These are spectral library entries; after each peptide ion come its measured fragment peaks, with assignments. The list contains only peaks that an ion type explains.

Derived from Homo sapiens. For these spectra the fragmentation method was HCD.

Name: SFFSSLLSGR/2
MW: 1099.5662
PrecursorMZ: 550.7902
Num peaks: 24
120.081 25 immonium F
207.113 89 a2
232.141 7 y2
235.108 62 b2
307.684 2 y6-H2O^2
319.173 22 y3
364.169 1 b3-H2O
382.177 12 b3
424.738 5 y8-H2O^2
432.258 29 y4
433.740 13 y8^2
451.201 1 b4-H2O
469.207 3 b4
498.265 2 y9-H2O^2
538.227 1 b5-H2O
541.788 5 precursor-H2O^2
545.341 17 y5
632.374 34 y6
651.309 2 b6-H2O
701.393 2 y7-H2O
719.405 77 y7
764.403 1 b7-H2O
848.462 3 y8-H2O
866.475 100 y8
Chance of being right: 0.99